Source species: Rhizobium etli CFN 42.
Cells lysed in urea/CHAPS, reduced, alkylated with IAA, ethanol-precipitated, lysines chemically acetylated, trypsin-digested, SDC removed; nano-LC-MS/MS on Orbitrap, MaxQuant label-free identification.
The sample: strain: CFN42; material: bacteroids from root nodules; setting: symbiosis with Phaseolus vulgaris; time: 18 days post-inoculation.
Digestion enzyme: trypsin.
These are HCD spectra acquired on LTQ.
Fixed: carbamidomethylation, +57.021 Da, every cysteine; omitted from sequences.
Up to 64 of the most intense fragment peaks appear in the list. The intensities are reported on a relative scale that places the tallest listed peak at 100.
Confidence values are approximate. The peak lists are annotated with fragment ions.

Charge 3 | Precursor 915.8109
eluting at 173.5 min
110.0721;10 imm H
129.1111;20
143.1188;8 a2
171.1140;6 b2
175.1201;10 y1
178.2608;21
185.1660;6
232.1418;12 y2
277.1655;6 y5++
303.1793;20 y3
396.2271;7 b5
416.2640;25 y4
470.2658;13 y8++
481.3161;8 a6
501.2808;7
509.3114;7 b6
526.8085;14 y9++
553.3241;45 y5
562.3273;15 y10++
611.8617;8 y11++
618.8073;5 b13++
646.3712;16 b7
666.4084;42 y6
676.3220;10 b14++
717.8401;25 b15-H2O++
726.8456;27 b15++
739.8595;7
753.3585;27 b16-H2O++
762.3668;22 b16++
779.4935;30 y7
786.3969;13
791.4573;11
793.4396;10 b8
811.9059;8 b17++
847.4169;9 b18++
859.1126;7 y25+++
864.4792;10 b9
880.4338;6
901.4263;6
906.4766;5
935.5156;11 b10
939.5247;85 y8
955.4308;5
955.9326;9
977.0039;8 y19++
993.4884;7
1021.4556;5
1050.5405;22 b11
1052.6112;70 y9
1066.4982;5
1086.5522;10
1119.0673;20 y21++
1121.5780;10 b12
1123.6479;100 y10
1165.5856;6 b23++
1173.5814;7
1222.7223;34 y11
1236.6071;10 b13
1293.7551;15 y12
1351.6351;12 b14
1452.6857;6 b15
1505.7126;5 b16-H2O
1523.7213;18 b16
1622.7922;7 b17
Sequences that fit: {"GLGPALHFAADADDTAVALCILHLAGR": 0.99}
Mods: only the fixed ones
Molecular formula: C121H193N35O36S
Bond coverage: 23 of 26
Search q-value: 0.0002
Protein: Hypothetical conserved protein (RHE_PD00247, Q8KLD5)
Location: 285-311
Measured neutral mass: 2744.411 Da
Order taken from the database: G1-L2, G3-A5